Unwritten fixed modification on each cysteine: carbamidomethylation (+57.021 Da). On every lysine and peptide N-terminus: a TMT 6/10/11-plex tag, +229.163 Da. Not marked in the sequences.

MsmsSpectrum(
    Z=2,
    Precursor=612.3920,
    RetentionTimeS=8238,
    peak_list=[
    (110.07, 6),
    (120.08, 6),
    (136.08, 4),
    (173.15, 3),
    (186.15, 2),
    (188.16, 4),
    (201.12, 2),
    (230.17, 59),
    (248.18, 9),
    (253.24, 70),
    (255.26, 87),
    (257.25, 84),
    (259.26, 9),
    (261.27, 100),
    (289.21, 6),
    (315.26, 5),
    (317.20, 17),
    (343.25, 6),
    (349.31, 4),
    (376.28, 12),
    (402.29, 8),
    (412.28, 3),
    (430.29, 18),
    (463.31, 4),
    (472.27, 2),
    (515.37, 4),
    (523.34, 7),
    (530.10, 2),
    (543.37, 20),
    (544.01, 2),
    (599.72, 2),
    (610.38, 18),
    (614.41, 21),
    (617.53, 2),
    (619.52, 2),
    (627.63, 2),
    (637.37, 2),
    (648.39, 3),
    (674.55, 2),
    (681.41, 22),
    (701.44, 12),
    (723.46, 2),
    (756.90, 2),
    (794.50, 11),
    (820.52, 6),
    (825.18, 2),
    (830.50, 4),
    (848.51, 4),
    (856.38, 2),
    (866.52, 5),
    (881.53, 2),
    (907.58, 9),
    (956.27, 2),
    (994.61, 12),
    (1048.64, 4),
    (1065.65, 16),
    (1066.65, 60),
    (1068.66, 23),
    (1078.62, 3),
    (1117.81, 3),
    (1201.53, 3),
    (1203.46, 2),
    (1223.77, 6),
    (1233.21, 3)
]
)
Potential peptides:
  SLLASFK, probability 99%
Formula: C52[13C]8H100N10[15N]2O14; Monoisotopic mass: 1222.7691 Da; Bond coverage: 6 of 6; From protein: Large subunit ribosomal protein L3e (MGAL_10B086701, A0A8B6D622); Protein positions: 352-358; Order not fixed by the main ion series: none
Fragment matches:
- 120.08: imm. F
- 230.17: intact tag
- 289.21: a1
- 317.20: b1
- 376.28: y1
- 402.29: a2
- 412.28: b2-H2O
- 430.29: b2
- 515.37: a3
- 523.34: y2
- 543.37: b3
- 610.38: y3
- 614.41: b4
- 681.41: y4
- 701.44: b5
- 794.50: y5
- 820.52: a6
- 830.50: b6-H2O
- 848.51: b6
- 907.58: y6
- 1223.77: precursor

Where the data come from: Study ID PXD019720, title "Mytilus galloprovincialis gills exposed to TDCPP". The origin of the sample is Mytilus galloprovincialis. The protein sample was treated with trypsin for digestion. The measurements were made on LTQ Orbitrap Elite.